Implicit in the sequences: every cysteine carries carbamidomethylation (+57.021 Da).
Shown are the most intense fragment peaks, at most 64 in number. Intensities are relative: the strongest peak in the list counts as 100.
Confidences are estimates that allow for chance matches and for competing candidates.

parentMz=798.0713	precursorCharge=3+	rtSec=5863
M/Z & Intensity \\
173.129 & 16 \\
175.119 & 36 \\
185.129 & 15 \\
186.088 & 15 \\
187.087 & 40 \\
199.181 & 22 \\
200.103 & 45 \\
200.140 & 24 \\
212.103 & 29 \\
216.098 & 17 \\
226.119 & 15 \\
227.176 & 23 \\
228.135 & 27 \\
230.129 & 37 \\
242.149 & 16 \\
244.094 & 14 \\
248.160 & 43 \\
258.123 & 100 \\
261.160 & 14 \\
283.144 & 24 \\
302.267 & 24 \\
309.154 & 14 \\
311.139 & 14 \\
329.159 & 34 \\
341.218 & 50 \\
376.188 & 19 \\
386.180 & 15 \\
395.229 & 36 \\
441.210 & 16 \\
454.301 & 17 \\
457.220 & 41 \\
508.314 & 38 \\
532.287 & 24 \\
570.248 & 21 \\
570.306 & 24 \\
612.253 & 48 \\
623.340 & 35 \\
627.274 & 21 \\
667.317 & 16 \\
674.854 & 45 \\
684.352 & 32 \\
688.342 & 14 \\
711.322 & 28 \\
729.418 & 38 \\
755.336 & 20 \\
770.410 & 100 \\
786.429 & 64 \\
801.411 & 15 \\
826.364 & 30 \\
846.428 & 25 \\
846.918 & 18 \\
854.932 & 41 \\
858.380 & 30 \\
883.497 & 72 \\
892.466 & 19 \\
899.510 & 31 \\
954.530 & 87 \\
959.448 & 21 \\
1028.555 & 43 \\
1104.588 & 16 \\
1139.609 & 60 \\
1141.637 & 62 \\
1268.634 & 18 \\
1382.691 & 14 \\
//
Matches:
1) AWAQINPGATNEGQAIFDLFTK: secure, 99%
Mods: none; Mass error: +2.6 ppm; Share of listed intensity explained: 55%; Cleavages seen: 14 of 21; Protein: Novel Sm-like protein with long N-and C-terminal domains (LSm12, D7G4D1); Position in protein: 96-117; Species: Ectocarpus siliculosus; Order not shown by the fragments: A1-W2, P7-T10, N11-E12, G13-Q14, T21-K22
Annotation:
- b2, 258.12
- y6, 770.41
- y8, 954.53
- y7, 883.50
- y10, 1139.61
- internal AQ, 200.10
- y2, 248.16
- b4, 457.22
- y16²⁺, 854.93
- y4, 508.31
- a2, 230.13
- y3, 395.23
- y5, 623.34
- b3, 329.16
- b6, 684.35
- internal NP, 212.10
- internal IN, 228.14
- b5, 570.31
- internal IN-CO, 200.14
- internal PGATNE, 570.25
- internal IFD, 376.19
- internal TN, 216.10
- internal QI, 242.15
- internal PGATN, 441.21
- b6-NH3, 667.32
- internal PGA, 226.12
- internal AI, 185.13
- internal WAQ, 386.18
- internal GQ, 186.09
- y12, 1382.69
- internal IF, 261.16
- internal NE, 244.09

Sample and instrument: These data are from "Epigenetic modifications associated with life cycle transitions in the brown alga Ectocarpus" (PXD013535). The sample was obtained from Ectocarpus siliculosus. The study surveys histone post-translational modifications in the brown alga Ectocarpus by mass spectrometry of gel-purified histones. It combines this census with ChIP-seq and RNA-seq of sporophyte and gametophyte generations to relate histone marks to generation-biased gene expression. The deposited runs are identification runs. Experimental condition: strain: Ec32; material: histones from isolated nuclei; extract: acid-extracted histones, SDS-PAGE gel band, protease digest. Enzymatic digestion was performed using trypsin. Instrument: Q Exactive HF-X, HCD.